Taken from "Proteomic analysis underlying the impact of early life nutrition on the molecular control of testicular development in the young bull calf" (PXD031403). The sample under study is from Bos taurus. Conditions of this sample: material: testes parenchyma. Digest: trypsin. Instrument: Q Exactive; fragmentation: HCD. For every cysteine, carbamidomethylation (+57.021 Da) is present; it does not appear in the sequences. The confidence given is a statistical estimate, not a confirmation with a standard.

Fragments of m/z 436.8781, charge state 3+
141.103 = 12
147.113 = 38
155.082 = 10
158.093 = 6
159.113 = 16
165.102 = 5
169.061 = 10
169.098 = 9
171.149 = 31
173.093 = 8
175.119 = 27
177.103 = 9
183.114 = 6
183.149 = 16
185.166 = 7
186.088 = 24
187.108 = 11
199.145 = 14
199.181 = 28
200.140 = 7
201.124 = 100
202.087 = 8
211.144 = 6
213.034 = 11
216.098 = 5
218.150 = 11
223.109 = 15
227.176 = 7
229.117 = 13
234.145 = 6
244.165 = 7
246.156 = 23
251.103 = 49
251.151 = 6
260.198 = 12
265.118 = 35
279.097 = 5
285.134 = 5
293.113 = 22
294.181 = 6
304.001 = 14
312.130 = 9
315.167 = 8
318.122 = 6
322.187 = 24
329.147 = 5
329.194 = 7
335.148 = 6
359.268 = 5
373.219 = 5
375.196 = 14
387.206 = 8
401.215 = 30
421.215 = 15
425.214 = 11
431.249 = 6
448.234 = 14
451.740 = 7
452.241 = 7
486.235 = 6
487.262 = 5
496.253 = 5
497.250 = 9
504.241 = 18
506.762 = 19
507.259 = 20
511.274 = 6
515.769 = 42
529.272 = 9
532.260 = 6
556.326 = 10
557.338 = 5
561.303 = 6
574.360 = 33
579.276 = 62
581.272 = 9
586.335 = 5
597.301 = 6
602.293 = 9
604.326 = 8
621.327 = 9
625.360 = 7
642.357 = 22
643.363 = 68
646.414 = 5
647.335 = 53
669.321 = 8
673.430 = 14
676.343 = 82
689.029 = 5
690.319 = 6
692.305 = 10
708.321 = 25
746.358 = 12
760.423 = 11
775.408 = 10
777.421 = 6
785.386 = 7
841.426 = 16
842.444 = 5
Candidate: DYQRELEEAR [99%]
Elemental formula: C54H85N17O21 | Calculated mass: 1307.6106 Da | Share of listed intensity explained: 18% | Protein match: Myosin-10 (MYH10, Q27991) | Position in protein: 1656-1665 | Organism: Bos taurus | Order not fixed by the main ion series: none
Annotation: 251.10 is a2, 515.77 is y8^2, 175.12 is y1, 246.16 is y2, 507.26 is y8-NH3^2, 506.76 is y8-H2O^2, 504.24 is y4, 375.20 is y3, 746.36 is y6, 692.31 is b5, 452.24 is y7^2 iso1, 451.74 is y7^2, 158.09 is y1-NH3, 597.30 is y9^2, 486.24 is y4-H2O, 279.10 is b2